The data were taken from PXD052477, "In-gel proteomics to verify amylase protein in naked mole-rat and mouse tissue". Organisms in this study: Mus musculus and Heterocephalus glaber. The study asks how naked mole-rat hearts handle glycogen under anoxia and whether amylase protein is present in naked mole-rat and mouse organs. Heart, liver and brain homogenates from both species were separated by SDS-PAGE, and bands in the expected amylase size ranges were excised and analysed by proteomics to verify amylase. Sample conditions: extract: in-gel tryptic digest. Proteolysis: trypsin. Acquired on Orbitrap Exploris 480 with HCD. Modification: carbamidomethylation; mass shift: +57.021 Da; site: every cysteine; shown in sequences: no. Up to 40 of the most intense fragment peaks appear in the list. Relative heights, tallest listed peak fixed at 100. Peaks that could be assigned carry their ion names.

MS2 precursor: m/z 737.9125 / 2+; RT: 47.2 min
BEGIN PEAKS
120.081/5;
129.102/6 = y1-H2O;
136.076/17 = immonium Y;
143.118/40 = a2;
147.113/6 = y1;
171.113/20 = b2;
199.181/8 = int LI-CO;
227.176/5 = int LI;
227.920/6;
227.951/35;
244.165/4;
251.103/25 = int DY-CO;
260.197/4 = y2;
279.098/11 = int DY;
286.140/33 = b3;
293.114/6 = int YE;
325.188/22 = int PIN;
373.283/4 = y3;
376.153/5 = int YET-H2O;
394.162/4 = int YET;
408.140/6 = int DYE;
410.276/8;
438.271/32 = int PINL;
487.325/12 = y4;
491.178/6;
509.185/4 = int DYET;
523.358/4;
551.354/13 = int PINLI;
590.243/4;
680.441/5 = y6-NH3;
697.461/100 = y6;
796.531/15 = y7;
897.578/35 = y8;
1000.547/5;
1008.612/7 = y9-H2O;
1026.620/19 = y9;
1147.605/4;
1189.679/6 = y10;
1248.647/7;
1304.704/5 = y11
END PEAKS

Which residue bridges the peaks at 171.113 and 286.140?
A residue mass of 115.027, that of aspartate (D), matches the observed gap of 115.027.

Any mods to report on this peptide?
The answer is no.

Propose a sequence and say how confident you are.
GIDYETVPINLIK
Estimated probability: 0.99

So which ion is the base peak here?
Assignment for m/z 697.461: y6, i.e. the last 6 residues (PINLIK), charge 1+.